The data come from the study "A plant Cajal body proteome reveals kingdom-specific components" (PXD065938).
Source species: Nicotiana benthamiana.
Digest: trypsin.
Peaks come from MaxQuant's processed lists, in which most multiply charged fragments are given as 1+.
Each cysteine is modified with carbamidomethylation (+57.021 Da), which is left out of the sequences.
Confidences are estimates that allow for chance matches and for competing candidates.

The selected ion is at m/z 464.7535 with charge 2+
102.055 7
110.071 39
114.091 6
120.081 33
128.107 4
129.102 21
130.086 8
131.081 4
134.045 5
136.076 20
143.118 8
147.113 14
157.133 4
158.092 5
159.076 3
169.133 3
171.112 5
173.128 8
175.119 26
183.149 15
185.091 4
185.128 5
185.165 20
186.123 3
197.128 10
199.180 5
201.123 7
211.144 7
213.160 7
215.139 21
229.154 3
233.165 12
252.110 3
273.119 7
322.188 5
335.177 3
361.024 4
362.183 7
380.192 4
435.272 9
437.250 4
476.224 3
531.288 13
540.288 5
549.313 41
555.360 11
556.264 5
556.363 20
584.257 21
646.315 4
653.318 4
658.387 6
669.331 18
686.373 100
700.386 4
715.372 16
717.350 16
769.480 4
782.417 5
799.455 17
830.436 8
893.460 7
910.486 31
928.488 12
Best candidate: EIHNLFR
Estimated confidence: confident
Other candidates: none
Modifications: none
Bonds covered: 6 of 6
Observed mass: 927.492 Da
Ions assigned:
y1: 175.119
y2: 322.188
y3: 435.272
y4: 549.313
y5: 686.373
y6: 799.455
b3: 380.192
y1-NH3: 158.092
y5-NH3++: 335.177
b3-H2O: 362.183
b4-H2O: 476.224
a1: 102.055
a2: 215.139
int HN: 252.110
immonium H: 110.071
immonium F: 120.081